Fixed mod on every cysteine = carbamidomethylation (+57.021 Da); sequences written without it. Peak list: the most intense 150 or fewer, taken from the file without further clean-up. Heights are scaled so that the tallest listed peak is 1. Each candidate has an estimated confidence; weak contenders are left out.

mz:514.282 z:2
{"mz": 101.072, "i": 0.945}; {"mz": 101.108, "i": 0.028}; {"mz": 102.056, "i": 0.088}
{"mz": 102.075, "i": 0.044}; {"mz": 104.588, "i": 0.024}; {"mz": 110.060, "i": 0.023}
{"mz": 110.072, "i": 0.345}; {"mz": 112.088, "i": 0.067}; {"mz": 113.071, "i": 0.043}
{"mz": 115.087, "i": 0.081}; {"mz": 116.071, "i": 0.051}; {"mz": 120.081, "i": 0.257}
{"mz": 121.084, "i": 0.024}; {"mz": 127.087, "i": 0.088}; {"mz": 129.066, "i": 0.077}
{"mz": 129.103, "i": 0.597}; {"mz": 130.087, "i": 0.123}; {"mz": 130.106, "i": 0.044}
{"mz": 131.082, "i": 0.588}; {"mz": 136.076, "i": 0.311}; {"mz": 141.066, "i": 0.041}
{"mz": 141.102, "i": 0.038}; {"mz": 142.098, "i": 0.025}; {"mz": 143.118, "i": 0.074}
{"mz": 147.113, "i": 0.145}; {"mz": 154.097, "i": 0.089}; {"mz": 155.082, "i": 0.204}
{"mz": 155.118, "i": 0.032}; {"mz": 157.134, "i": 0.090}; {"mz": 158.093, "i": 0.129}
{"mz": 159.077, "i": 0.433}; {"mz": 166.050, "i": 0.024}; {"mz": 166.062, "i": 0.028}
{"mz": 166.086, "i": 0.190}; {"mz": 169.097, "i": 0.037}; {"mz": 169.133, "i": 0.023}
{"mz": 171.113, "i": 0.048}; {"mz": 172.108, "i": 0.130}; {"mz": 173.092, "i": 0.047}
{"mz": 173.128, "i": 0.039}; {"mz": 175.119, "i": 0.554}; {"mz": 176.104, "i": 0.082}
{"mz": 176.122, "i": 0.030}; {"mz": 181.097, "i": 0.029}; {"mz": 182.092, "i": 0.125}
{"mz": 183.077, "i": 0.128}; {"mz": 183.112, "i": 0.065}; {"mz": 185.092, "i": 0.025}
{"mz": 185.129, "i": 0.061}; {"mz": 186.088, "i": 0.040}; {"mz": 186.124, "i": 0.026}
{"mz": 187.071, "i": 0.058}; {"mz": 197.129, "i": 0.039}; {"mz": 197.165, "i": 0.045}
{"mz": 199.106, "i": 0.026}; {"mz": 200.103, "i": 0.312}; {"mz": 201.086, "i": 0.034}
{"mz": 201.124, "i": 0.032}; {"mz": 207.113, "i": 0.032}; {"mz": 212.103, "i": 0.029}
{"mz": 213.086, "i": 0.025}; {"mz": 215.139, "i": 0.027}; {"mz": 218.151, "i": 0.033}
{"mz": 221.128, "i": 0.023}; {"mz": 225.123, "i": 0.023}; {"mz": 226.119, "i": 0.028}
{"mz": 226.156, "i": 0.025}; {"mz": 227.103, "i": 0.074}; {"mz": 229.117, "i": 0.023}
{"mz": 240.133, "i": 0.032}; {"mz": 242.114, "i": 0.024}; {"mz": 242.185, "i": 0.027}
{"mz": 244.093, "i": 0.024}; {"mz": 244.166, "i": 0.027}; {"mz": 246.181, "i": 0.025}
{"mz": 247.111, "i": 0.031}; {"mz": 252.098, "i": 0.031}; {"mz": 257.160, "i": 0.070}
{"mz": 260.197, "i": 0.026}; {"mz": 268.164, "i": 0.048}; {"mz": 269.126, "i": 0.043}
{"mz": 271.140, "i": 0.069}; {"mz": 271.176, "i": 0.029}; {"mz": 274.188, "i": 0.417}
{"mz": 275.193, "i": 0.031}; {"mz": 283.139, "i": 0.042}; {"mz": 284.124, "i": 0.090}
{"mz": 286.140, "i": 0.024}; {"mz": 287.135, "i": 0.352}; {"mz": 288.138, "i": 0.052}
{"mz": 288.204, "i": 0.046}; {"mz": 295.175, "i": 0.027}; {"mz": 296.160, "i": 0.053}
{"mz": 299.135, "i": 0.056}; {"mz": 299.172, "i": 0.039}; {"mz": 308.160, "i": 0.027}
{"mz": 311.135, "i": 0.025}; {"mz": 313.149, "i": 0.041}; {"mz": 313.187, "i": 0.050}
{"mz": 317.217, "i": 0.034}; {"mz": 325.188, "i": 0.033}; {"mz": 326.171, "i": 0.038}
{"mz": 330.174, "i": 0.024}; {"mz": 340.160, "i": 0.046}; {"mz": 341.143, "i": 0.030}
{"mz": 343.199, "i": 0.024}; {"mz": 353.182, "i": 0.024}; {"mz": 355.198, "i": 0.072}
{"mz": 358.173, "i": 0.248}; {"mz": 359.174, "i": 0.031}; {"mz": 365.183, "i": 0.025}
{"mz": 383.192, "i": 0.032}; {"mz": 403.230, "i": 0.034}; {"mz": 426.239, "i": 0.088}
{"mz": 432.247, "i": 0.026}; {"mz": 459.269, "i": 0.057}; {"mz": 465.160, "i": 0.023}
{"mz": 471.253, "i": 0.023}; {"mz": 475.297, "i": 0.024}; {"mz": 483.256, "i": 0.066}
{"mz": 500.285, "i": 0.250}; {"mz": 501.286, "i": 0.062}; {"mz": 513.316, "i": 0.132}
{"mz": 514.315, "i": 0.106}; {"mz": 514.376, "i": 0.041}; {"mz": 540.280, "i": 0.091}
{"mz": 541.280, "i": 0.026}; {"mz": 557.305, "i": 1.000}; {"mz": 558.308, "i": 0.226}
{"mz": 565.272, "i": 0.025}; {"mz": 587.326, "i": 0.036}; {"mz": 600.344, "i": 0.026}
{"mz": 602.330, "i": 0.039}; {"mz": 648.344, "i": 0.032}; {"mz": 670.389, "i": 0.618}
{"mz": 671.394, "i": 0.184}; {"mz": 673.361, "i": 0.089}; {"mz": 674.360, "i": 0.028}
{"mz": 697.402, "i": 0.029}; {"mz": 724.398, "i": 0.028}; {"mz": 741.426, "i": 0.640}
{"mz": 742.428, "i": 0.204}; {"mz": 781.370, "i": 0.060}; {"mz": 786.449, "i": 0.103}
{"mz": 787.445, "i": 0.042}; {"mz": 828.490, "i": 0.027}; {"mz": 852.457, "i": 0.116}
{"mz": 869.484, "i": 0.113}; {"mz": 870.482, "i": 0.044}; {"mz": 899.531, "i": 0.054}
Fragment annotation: y1 175.119, y2 274.188, y3 403.230, y4 500.285, y5 557.305, y6 670.389, y7 741.426, y8 869.484, b2 159.077, b3 287.135, b4 358.173, b5 471.253, y1-NH3 158.093, y2-NH3 257.160, y4-NH3 483.256, y5-NH3 540.280, y7-NH3 724.398, y8-NH3 852.457, y8-H2O^2 426.239, b2-H2O 141.066, b3-H2O 269.126, b4-H2O 340.160, b4-NH3 341.143, a2 131.082, internal-GP-CO 127.087, internal-LG-CO 143.118, internal-GP 155.082, internal-AL-CO 157.134, internal-LG 171.113, internal-AQ-CO 172.108, internal-AL 185.129, internal-PE-CO 199.106, internal-AQ 200.103, internal-EV-CO 201.124, internal-PE 227.103, internal-EV 229.117, internal-LGP 268.164, internal-AQA 271.140, internal-GPE 284.124, internal-PEV-H2O 308.160, internal-QAL 313.187, internal-PEV 326.171, internal-GPEV 383.192, immonium Q 101.072, immonium E 102.056, immonium R-NH3 112.088, immonium Q 13C 102.075, y1 13C 176.122, y2 13C 275.193, b3 13C 288.138, b4 13C 359.174, y4 13C 501.286, y5-NH3 13C 541.280, y5 13C 558.308, y6 13C 671.394, y7 13C 742.428, y8 13C 870.482
Putative IDs: {"SAQALGPEVR": "confident, 99%"}
Mods: none; Chemical formula: C43H74N14O15; Theoretical neutral mass: 1026.5458 Da; Intensity explained: 63%; Bonds covered: 8 of 9; Species: Bordetella bronchiseptica; Order not fixed by the main ion series: S1-A2

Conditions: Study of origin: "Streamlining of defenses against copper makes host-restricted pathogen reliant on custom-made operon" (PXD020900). The sample derives from Bordetella bronchiseptica. The sample: material: cells; medium: Stainer-Scholte medium. The digest was prepared with trypsin. Acquisition instrument: Q Exactive.